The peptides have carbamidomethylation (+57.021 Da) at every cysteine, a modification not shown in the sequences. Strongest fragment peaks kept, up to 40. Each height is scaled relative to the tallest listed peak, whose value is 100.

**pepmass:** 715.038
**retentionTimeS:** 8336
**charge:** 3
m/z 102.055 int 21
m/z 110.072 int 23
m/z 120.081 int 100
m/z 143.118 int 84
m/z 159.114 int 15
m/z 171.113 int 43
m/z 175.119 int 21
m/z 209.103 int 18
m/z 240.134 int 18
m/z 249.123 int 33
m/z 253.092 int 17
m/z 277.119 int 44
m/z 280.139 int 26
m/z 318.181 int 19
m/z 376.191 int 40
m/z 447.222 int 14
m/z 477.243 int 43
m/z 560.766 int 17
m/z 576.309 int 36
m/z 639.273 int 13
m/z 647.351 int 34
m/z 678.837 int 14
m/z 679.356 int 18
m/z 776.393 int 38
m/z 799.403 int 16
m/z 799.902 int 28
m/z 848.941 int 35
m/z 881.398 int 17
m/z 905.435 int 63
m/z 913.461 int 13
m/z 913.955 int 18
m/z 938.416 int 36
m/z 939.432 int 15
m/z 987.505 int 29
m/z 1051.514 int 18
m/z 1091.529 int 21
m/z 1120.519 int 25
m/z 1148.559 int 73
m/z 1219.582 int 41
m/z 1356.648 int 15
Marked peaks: 102.055 [imm(E)], 110.072 [imm(H)], 120.081 [imm(F)], 143.118 [a2], 171.113 [b2], 175.119 [y1], 209.103 [internal-AH], 249.123 [internal-FE-CO], 277.119 [internal-FE], 280.139 [internal-AAH], 318.181 [b3], 447.222 [b4], 678.837 [y11^2], 799.403 [y14^2], 799.902 [y14^2 isotope], 848.941 [y15^2], 913.461 [y16^2], 913.955 [y16^2 isotope], 1051.514 [y8], 1148.559 [y9], 1219.582 [y10], 1356.648 [y11]
Proposed peptide: AVFEVVAAHAPNEEYIVER, 0.99
Mods: none
Chemical formula: C97H147N25O30
Intensity explained: 59%
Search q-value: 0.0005
Taxon: Physcomitrium patens
Specificity: one end was not made by the enzyme

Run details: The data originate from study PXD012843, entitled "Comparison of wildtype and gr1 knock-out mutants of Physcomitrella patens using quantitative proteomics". organism=Physcomitrium patens. Experimental condition: material: protonema; treatment: high light; time: 1 h; mixed genotypes: wild type background (plastid roGFP2 sensor line) and gr1 knockout. Digestion of the proteins employed trypsin. Fragment spectra were generated by HCD and measured on Q Exactive.